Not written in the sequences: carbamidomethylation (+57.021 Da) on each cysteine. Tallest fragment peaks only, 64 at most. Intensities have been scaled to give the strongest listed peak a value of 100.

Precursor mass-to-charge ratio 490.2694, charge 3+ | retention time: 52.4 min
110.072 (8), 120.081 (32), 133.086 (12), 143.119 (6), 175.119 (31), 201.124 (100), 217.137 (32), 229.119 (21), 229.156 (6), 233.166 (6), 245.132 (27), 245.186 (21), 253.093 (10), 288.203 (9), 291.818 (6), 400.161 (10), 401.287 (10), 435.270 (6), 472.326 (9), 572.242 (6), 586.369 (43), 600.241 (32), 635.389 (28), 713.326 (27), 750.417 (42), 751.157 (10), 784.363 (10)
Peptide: DHFAELAVNAILR
Assignment confidence: confident, 99%
Modifications: none
Molecular formula: C66H105N19O19
Calculated mass: 1467.7834 Da
Precursor mass error: +2.0 ppm
Backbone bonds with an ion: 10 of 12
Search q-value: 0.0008
Neutral mass: 1467.786 Da
Residues the ladder does not order: D1-H2, A4-E5
Matched peaks: 110.072 imm(H), 120.081 imm(F), 175.119 y1, 253.093 b2, 288.203 y2, 400.161 b3, 401.287 y3, 472.326 y4, 586.369 y5, 600.241 b5, 713.326 b6, 784.363 b7

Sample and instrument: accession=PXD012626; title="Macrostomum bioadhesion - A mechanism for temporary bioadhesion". This one is from Macrostomum lignano. The enzyme used for digestion was trypsin. Note that the data were acquired on Q Exactive with HCD fragmentation.